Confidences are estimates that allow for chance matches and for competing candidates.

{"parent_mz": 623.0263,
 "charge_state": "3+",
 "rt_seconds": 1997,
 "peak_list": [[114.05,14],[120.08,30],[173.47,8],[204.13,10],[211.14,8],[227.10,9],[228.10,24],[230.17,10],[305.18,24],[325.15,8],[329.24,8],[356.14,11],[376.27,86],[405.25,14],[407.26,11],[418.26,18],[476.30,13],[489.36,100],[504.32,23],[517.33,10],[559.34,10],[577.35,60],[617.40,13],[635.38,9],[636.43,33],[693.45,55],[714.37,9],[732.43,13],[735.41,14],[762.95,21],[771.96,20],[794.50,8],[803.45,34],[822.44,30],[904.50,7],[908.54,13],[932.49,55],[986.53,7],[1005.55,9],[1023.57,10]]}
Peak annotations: 114.05 = b1; 120.08 = imm F; 211.14 = int. PI; 228.10 = b2; 230.17 = whole tag; 325.15 = b3; 376.27 = y1; 405.25 = int. PPPI; 407.26 = int. PPIV; 489.36 = y2; 504.32 = int. PPPIV; 617.40 = int. PPPIVL; 635.38 = int. PPIVLD; 636.43 = y3; 693.45 = y4; 762.95 = y13-H2O++; 771.96 = y13++; 794.50 = y5; 908.54 = y7; 1005.55 = y8-H2O; 1023.57 = y8
ID: [+42.0106]-ANPPPIVLDGGTGFLK[+229.1629]
Probability correct: 90%
Formula: C84[13C]4H140N19[15N]O24
Error: +6.2 ppm
Explained intensity: 60%
Bond coverage: 10 of 15
Precursor neutral mass: 1866.057 Da

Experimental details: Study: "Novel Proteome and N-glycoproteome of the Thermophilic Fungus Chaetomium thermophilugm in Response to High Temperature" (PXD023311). The sample was obtained from Thermochaetoides thermophila. The sample: strain: CGMCC 3.17990; material: mycelium; medium: CCM medium; time: 3 days growth; temperature: 30, 50 and 55 °C mixed in one TMT set; fraction: 7. Proteins were digested with trypsin. The mass spectrometer used was Q Exactive Plus, with HCD as the fragmentation method.